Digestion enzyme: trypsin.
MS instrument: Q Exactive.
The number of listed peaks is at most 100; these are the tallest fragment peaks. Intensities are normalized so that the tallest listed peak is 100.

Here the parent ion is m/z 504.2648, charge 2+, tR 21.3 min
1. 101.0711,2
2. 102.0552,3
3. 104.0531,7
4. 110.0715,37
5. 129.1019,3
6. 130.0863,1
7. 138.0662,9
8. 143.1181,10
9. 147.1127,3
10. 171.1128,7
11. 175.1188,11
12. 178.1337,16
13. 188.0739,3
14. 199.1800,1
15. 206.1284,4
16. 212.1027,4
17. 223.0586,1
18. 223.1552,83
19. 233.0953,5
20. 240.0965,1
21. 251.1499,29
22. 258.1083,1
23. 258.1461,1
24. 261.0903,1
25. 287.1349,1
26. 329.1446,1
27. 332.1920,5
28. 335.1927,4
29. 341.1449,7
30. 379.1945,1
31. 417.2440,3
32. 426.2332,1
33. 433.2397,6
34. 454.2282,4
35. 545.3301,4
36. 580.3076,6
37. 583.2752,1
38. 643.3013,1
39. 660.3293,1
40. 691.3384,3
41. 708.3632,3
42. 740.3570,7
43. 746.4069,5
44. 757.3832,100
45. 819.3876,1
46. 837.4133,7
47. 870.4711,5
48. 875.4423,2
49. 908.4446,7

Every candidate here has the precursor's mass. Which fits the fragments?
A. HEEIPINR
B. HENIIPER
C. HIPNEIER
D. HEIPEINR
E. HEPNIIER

C, that is, HIPNEIER.

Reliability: confident
Labelled peaks:
| m/z | ion |
|---|---|
| 102.0552 | immonium E |
| 110.0715 | immonium H |
| 175.1188 | y1 |
| 212.1027 | internal PN |
| 223.1552 | a2 |
| 251.1499 | b2 |
| 287.1349 | y2-NH3 |
| 341.1449 | internal PNE |
| 379.1945 | y6 2+ |
| 417.2440 | y3 |
| 454.2282 | internal IPNE |
| 583.2752 | internal PNEIE |
| 643.3013 | y5-NH3 |
| 660.3293 | y5 |
| 740.3570 | y6-NH3 |
| 757.3832 | y6 |
| 870.4711 | y7 |